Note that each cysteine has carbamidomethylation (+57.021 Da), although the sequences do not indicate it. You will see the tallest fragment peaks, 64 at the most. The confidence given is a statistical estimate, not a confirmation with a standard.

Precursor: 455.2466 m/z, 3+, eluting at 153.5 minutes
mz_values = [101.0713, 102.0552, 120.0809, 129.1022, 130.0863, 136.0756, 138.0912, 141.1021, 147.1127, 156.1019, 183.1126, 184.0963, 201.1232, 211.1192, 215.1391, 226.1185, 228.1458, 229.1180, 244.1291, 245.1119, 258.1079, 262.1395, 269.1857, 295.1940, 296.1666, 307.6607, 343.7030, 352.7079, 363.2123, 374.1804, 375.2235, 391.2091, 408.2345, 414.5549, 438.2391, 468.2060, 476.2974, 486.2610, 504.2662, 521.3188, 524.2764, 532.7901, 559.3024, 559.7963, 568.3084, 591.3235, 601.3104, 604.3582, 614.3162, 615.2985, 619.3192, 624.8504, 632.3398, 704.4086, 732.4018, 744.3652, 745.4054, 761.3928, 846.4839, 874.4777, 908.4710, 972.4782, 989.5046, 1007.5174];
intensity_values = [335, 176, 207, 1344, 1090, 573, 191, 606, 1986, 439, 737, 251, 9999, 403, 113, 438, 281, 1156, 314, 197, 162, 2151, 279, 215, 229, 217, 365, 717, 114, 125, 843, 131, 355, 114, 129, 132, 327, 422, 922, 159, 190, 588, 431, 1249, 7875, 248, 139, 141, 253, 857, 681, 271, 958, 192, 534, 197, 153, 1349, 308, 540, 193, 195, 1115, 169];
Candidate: DLARYLQELDK (prob. 0.99)
Observed mass: 1362.718 Da; Order not fixed by the main ion series: none
Peak labels:
- 101.0713: Imm-Q
- 102.0552: Imm-E
- 129.1022: y1-H2O
- 130.0863: y1-NH3
- 136.0756: Imm-Y
- 147.1127: y1
- 201.1232: a2
- 228.1458: internal AR
- 229.1180: b2
- 244.1291: y2-H2O
- 245.1119: y2-NH3
- 258.1079: internal QE
- 262.1395: y2
- 307.6607: y5-H2O^2
- 375.2235: y3
- 391.2091: internal ARY
- 504.2662: y4
- 524.2764: y8-NH3^2
- 532.7901: y8^2
- 559.3024: y9-H2O^2
- 559.7963: y9-NH3^2
- 568.3084: y9^2
- 591.3235: a5
- 601.3104: b5-H2O
- 614.3162: y5-H2O
- 615.2985: y5-NH3
- 619.3192: b5
- 624.8504: y10^2
- 704.4086: a6
- 732.4018: b6
- 745.4054: y6
- 908.4710: y7
- 972.4782: b8-NH3
- 989.5046: b8

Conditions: Source organism: Homo sapiens. Experimental condition: material: colorectal tissue, microdissected cells (FFPE); clinical group: adenoma. enzyme=trypsin. MS2 fragmentation method: HCD.